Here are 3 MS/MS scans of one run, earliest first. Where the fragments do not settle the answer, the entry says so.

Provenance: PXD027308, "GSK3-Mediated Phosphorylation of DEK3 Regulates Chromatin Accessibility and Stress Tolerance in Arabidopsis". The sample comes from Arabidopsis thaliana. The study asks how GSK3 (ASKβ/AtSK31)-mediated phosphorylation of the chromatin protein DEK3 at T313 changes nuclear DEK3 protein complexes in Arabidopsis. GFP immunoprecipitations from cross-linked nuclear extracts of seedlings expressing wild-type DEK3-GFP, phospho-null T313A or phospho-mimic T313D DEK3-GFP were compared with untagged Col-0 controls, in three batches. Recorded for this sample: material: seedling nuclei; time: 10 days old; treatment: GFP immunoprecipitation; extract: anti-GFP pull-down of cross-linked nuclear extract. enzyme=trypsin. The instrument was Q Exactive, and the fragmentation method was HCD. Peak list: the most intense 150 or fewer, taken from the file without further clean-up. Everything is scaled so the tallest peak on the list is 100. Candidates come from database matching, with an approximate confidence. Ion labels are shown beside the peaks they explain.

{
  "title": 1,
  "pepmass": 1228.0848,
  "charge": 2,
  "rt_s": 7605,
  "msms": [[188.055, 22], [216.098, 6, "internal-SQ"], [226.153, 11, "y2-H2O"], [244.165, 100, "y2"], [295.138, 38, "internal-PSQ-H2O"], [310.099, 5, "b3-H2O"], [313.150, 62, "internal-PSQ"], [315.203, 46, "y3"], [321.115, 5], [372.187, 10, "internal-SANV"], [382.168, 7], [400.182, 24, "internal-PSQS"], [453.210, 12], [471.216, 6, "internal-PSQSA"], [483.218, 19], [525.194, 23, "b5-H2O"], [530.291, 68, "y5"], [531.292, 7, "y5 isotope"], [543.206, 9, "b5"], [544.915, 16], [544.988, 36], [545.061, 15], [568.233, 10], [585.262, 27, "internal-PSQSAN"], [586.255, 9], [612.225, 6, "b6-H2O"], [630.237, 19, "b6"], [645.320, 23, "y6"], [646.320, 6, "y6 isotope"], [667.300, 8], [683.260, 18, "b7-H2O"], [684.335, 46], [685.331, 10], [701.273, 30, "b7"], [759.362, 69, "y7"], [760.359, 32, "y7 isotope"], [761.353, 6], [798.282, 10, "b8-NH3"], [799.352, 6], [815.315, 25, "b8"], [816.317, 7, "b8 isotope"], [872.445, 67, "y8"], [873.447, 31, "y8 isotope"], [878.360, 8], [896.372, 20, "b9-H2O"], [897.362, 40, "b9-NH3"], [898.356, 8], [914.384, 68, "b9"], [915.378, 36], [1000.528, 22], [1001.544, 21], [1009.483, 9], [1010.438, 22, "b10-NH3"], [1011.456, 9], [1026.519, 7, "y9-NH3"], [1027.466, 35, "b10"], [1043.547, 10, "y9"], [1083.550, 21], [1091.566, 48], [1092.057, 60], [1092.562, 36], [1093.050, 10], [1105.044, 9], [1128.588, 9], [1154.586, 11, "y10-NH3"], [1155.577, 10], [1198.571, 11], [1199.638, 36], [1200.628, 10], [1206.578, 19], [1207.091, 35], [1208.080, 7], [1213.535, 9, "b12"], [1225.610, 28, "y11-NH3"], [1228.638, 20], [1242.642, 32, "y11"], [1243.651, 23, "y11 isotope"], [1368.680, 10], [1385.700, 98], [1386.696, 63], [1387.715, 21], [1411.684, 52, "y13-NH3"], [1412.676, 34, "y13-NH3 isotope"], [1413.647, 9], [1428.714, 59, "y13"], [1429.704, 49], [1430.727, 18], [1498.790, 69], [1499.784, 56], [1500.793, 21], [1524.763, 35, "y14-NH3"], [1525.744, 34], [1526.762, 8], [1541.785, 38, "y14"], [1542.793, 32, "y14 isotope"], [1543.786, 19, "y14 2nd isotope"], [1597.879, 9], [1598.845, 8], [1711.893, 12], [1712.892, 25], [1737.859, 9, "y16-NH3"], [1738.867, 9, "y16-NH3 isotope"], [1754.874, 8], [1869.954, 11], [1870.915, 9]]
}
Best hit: DDPSQSANVLGEAQK[Carbamyl]LNDSQAPK (high)
Formula: C100H163N31O41; Matched intensity: 53%; Protein: Immunoglobulin G-binding protein A (spa, P38507); Residues: 70-92; Order not fixed by the main ion series: D1-Q5, G11-E12, A13-Q14, S19-Q20, P22-K23

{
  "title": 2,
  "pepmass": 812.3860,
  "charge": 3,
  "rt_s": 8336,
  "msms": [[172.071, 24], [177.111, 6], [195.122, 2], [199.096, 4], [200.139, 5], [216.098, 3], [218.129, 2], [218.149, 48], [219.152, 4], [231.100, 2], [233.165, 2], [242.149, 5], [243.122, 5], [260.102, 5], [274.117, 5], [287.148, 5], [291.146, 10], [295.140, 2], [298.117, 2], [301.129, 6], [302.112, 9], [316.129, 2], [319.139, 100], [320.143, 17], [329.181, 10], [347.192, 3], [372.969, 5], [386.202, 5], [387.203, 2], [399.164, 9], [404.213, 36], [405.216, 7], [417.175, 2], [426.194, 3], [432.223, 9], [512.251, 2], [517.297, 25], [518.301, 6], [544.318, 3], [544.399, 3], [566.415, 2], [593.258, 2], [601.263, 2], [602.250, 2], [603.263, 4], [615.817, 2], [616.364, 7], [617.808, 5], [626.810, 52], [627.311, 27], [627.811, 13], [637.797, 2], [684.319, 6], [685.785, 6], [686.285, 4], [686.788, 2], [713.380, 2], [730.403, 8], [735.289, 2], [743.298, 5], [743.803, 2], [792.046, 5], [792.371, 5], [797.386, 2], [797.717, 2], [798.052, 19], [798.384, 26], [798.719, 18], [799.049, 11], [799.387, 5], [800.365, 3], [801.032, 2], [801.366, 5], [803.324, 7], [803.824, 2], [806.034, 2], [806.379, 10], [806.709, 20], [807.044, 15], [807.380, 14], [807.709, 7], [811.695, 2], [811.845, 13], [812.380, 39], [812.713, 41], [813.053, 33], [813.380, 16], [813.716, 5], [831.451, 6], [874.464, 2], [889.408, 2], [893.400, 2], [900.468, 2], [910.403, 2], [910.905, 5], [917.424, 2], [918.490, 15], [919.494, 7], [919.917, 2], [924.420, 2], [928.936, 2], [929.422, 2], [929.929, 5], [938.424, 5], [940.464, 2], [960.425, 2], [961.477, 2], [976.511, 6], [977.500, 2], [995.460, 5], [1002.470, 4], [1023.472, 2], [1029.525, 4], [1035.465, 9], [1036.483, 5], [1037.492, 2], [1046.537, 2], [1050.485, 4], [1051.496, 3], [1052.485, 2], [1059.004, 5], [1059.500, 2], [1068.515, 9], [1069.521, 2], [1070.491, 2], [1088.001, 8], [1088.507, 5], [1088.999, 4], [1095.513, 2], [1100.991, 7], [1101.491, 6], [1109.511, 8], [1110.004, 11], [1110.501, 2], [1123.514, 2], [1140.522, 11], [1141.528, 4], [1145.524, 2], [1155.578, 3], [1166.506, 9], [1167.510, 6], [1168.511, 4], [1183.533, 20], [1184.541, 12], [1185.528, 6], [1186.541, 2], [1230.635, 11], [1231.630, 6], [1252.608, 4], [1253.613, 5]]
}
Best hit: unknown

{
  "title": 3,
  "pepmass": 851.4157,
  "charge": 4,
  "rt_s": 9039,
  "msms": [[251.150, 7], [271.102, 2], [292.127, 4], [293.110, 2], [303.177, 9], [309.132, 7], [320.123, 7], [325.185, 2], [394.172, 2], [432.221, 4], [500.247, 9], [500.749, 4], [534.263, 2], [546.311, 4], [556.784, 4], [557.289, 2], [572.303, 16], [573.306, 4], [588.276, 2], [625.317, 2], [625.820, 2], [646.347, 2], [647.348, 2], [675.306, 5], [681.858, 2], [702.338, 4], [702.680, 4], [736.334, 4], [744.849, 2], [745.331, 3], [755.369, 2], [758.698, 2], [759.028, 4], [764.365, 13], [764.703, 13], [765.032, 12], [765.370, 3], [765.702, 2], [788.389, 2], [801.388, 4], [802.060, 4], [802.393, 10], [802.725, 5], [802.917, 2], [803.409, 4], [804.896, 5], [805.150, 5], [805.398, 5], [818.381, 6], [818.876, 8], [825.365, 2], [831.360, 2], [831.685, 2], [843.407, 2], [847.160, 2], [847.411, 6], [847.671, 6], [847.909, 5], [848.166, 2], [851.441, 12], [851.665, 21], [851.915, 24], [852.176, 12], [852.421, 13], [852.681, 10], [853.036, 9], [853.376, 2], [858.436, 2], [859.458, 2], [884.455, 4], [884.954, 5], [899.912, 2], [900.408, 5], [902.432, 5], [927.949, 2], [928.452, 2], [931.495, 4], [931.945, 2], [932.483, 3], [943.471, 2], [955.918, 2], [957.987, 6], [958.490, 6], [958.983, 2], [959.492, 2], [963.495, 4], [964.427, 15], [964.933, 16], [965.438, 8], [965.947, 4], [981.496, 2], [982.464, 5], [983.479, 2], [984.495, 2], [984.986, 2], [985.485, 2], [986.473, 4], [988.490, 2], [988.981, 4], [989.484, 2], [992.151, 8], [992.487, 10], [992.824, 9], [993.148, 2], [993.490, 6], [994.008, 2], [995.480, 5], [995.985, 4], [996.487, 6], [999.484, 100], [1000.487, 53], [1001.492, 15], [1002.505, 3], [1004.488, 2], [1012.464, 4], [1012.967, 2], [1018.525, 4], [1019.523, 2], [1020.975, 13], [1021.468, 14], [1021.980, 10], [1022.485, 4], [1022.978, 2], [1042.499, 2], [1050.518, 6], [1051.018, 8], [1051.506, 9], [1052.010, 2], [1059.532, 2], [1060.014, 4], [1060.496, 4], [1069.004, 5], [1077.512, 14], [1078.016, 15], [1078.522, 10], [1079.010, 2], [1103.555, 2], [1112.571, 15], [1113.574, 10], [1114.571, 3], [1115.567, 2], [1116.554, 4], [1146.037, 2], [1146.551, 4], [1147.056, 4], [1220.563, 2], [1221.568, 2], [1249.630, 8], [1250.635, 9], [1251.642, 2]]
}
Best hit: no reliable match